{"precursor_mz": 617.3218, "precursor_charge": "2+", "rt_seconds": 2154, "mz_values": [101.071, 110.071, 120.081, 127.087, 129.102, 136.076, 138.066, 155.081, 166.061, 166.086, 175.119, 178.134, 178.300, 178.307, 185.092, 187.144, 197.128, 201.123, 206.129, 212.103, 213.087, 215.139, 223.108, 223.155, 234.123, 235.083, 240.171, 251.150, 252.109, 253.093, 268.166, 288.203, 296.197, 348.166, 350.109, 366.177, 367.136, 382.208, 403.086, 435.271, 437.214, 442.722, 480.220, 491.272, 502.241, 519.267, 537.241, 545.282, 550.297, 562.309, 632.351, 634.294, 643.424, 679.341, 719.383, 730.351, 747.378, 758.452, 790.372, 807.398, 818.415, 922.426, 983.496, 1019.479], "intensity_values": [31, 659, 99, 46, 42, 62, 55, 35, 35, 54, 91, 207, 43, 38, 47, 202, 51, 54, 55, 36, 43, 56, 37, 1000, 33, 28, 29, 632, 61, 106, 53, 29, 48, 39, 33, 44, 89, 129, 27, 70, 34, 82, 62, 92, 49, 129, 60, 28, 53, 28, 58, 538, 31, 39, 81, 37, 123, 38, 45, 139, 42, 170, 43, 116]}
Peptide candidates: unassigned

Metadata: The sample analysed here came from Scylla paramamosain. Proteolytic enzyme: trypsin. Recorded with HCD fragmentation (instrument: Orbitrap Fusion Lumos).